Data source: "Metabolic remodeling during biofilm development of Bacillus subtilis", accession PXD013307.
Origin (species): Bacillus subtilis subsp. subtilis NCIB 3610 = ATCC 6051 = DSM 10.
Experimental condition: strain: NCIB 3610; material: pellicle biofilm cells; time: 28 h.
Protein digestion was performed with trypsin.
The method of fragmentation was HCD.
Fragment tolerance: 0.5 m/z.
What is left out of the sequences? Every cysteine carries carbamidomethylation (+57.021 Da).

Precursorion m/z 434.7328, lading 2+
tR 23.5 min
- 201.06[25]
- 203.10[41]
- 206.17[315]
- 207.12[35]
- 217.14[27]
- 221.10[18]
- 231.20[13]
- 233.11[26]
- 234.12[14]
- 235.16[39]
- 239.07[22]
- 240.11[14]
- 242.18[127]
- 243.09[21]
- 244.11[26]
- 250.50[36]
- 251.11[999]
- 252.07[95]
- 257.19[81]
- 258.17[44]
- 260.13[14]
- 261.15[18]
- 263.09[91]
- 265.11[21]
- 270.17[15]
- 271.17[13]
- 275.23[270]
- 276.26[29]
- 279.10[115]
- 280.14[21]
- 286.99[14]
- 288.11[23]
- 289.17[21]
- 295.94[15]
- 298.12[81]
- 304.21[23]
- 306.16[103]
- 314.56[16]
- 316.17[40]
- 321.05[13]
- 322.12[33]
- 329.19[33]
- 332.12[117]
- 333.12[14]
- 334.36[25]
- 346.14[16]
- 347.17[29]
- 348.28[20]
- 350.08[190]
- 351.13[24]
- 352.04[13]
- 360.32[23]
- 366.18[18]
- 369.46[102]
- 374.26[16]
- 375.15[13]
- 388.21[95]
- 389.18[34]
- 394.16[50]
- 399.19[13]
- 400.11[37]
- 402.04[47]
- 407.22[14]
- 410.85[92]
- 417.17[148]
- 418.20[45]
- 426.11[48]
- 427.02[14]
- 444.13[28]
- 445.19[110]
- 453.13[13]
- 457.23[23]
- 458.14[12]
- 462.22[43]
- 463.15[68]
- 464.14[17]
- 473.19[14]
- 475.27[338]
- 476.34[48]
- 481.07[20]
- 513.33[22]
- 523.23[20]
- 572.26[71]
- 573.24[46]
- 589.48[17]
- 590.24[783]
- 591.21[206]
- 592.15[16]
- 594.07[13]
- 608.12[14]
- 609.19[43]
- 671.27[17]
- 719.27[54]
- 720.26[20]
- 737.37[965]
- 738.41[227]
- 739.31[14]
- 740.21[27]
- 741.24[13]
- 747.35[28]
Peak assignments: 275.23 = y2, 388.21 = y3, 475.27 = y4, 590.24 = y5, 737.37 = y6, 369.46 = y6++, 279.10 = b2, 394.16 = b3, 481.07 = b4, 257.19 = y2-H2O, 457.23 = y4-H2O, 572.26 = y5-H2O, 463.15 = b4-H2O, 251.11 = a2, 389.18 = y3 M+1, 464.14 = b4-H2O M+1, 476.34 = y4 M+1, 591.21 = y5 M+1, 738.41 = y6 M+1
What it could be: {"MFDSLKK": 0.99}
Modified residues: none | Formula: C39H65N9O11S | Monoisotopic mass: 867.4524 Da | Error: -1.6 ppm | Protein match: Succinate dehydrogenase iron-sulfur subunit (sdhB, P08066) | Location: 116-122 | Protein's organism: Bacillus subtilis | Precursor neutral mass: 867.451 Da